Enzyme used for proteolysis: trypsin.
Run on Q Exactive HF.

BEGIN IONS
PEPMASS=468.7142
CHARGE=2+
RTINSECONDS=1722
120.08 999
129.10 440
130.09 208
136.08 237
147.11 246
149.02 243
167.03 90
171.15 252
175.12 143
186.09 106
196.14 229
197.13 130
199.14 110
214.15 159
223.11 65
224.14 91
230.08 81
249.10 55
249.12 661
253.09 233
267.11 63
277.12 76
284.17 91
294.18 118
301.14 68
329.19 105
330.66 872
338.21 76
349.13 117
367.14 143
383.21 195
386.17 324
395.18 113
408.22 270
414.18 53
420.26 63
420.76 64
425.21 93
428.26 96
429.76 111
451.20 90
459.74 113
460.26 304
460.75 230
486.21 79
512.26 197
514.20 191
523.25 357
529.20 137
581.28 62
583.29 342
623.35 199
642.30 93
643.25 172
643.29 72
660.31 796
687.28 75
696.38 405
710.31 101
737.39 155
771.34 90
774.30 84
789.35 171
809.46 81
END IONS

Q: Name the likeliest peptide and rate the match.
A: FEHDNFK - 99%

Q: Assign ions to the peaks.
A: 120.08 imm F | 129.10 y1-H2O | 130.09 y1-NH3 | 147.11 y1 | 230.08 int(DN) | 249.10 int(EH-H2O) | 249.12 a2 | 253.09 int(HD) | 267.11 int(EH) | 277.12 b2 | 294.18 y2 | 330.66 y5^2 | 367.14 int(HDN) | 386.17 y6-H2O^2 | 395.18 y6^2 | 408.22 y3 | 414.18 b3 | 514.20 int(HDNF) | 523.25 y4 | 529.20 b4 | 642.30 y5-H2O | 643.25 b5 | 660.31 y5 | 771.34 y6-H2O | 789.35 y6

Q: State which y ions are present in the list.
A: y1, y2, y3, y4, y5 and y6.

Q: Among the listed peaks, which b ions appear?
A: b2, b3, b4 and b5.

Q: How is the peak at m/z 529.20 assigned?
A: m/z 529.20 is identified as b4, representing the first 4 residues (FEHD), charge 1+.